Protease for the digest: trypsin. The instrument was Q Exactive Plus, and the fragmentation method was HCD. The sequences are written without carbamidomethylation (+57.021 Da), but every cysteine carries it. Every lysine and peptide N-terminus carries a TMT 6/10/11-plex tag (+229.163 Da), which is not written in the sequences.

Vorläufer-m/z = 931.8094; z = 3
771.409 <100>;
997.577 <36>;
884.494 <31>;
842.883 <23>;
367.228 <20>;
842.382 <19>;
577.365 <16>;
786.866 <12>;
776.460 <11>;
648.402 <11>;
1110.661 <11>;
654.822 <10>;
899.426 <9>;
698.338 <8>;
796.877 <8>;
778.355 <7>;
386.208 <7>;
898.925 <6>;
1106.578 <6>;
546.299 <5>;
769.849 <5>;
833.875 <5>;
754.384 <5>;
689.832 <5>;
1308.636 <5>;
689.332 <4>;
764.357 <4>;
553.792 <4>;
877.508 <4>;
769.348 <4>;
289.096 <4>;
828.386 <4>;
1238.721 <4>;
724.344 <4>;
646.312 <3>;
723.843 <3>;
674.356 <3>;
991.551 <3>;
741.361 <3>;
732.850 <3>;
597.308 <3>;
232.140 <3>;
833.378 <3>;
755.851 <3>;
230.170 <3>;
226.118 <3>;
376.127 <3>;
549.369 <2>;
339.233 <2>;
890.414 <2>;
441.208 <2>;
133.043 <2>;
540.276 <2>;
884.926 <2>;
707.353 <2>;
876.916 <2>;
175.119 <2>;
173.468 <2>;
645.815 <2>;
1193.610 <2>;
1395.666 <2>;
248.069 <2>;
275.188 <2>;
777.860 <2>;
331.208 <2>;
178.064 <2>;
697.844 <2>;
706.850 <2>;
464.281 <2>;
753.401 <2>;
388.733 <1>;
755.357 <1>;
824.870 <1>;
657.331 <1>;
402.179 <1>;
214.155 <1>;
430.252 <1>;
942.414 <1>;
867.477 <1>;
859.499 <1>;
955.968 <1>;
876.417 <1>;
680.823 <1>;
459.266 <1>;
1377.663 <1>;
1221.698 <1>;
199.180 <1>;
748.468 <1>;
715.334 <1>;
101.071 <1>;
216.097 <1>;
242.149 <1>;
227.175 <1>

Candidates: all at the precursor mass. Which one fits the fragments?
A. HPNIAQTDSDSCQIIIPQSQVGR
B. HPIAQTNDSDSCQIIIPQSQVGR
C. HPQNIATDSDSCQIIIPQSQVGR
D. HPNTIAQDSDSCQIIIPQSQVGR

Final answer: B, HPIAQTNDSDSCQIIIPQSQVGR. Matched b and y ions stand at 26 for A, 31 for B, 26 for C and 26 for D.

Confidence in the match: almost certain
Fragment matches:
101.071	imm. Q
133.043	imm. C(cam)
175.119	y_1
199.180	internal-II-CO
214.155	internal-QI-CO
216.097	internal-TN
226.118	internal-PQ
227.175	internal-II
230.170	whole tag
232.140	y_2
242.149	internal-QI
248.069	internal-SC
289.096	internal-CQ
331.208	y_3
339.233	a_1
367.228	b_1
376.127	internal-SCQ
386.208	y_7++
388.733	b_5++
402.179	internal-CQI
430.252	b_6-H2O++
441.208	internal-PQSQ
459.266	y_4
464.281	b_2
540.276	internal-PQSQV
546.299	y_5
549.369	a_3
553.792	b_8++
577.365	b_3
597.308	b_9++
645.815	b_10-H2O++
646.312	b_10-NH3++
648.402	b_4
654.822	b_10++
657.331	y_6-NH3
674.356	y_6
689.332	b_11-H2O++
689.832	b_11-H2O++ iso1
698.338	b_11++
748.468	a_5
753.401	y_7-H2O
754.384	y_7-NH3
769.348	b_12-H2O++
769.849	b_12-H2O++ iso1
771.409	y_7
776.460	b_5
778.355	b_12++
833.378	b_13-H2O++
833.875	b_13-NH3++
842.382	b_13++
842.883	b_13++ iso1
859.499	b_6-H2O
877.508	b_6
884.494	y_8
890.414	b_14-NH3++
898.925	b_14++
899.426	b_14++ iso1
991.551	b_7
997.577	y_9
1106.578	b_8
1110.661	y_10
1193.610	b_9
1221.698	y_11-NH3
1238.721	y_11
1308.636	b_10
1377.663	b_11-H2O
1395.666	b_11